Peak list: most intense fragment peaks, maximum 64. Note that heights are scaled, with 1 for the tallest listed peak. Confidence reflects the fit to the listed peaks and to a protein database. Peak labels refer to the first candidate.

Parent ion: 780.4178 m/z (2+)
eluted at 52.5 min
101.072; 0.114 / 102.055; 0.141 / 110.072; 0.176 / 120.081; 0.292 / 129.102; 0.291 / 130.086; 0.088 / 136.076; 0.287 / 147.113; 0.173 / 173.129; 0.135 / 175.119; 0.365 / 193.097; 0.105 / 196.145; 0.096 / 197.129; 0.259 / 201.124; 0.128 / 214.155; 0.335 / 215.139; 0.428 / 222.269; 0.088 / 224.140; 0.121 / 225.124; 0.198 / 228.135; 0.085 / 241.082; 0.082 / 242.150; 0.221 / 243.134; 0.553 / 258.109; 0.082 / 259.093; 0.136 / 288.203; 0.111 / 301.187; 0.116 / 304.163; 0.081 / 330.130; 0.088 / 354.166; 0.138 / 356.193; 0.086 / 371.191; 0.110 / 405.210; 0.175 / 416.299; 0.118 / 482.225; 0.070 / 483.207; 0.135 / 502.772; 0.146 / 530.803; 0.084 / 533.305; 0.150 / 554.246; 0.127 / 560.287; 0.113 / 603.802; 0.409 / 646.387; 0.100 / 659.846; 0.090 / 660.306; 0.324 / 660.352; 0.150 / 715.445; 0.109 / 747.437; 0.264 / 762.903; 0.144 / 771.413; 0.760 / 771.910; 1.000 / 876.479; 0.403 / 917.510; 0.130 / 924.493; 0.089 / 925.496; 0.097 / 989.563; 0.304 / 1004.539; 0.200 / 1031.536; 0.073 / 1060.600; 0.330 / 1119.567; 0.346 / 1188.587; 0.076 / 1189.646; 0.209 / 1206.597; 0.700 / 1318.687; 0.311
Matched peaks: 771.910: precursor-NH3++, 771.413: precursor-H2O++, 243.134: internal LE, 215.139: internal TL, 876.479: y7, 175.119: y1, 214.155: a2, 1060.600: y9, 1318.687: y11, 989.563: y8, 747.437: y6, 197.129: internal TL-H2O, 242.150: b2, 1189.646: y10, 225.124: b2-NH3, 405.210: y3, 533.305: y4, 102.055: immonium E, 354.166: b3-NH3, 259.093: internal EE, 483.207: b4-NH3, 554.246: b5-NH3, 224.140: b2-H2O, 101.072: a1, 371.191: b3, 646.387: y5, 659.846: y11++, 330.130: internal EEA, 530.803: y9++, 241.082: internal EE-H2O, 304.163: y2, 482.225: b4-H2O
Proposed sequence: QLEEALETLKTER, near certain, 99%
PTMs: none | Monoisotopic mass: 1558.8203 Da | Bond coverage: 11 of 12 | Protein: Protein bicaudal D homolog 2 (BICD2, Q8TD16) | Measured neutral mass: 1558.821 Da | Residues the ladder does not order: Q1-L2

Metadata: The sample derives from Homo sapiens. Recorded for this sample: material: bladder tissue; method: LC-MS/MS, Q Exactive HF. The protease here was trypsin. The peptide ions were fragmented by HCD.